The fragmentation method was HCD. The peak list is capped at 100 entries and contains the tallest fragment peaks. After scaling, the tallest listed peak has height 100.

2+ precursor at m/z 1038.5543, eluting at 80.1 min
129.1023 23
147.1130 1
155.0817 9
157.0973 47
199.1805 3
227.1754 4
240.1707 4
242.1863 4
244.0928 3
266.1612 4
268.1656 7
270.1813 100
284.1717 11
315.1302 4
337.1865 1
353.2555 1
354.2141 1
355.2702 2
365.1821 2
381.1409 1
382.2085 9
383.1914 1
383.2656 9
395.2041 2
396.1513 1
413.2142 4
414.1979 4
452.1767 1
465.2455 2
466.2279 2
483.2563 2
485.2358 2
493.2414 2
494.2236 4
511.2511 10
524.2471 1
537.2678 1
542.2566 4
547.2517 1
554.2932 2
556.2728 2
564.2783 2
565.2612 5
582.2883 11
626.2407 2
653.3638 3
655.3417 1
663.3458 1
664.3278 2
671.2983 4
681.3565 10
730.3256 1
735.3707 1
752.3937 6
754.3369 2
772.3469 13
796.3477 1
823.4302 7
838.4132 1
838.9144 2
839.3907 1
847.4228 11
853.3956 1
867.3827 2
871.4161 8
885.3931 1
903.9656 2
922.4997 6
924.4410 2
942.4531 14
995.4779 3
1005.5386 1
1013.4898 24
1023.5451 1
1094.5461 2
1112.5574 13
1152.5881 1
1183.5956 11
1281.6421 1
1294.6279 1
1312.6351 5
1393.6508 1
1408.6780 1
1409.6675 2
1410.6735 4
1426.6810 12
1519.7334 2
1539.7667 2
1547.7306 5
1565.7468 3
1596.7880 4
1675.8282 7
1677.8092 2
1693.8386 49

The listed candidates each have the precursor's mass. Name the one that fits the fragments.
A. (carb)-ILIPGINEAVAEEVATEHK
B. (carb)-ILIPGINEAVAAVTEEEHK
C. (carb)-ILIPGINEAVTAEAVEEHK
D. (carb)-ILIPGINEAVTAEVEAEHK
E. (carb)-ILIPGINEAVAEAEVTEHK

(B)

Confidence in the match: 0.99
Fragment ions: {"129.1023": "a1", "147.1130": "y1", "155.0817": "int. PG", "157.0973": "b1", "199.1805": "int. LI-CO", "227.1754": "int. LI", "242.1863": "a2", "244.0928": "int. NE", "266.1612": "y2-H2O", "268.1656": "int. IPG", "270.1813": "b2", "284.1717": "y2", "315.1302": "int. NEA", "355.2702": "a3", "382.2085": "int. PGIN", "383.2656": "b3", "395.2041": "y3-H2O", "396.1513": "int. EEH", "413.2142": "y3", "414.1979": "int. GINE", "511.2511": "int. PGINE", "524.2471": "y4-H2O", "542.2566": "y4", "582.2883": "int. PGINEA", "671.2983": "y5", "754.3369": "y6-H2O", "772.3469": "y6", "838.4132": "y16-H2O(2+)", "838.9144": "y16-NH3(2+)", "847.4228": "y16(2+)", "871.4161": "y7", "903.9656": "y17(2+)", "924.4410": "y8-H2O", "942.4531": "y8", "995.4779": "y9-H2O", "1013.4898": "y9", "1094.5461": "y10-H2O", "1112.5574": "y10", "1183.5956": "y11", "1294.6279": "y12-H2O", "1312.6351": "y12", "1408.6780": "y13-H2O", "1426.6810": "y13", "1539.7667": "y14", "1596.7880": "y15", "1675.8282": "y16-H2O", "1693.8386": "y16"}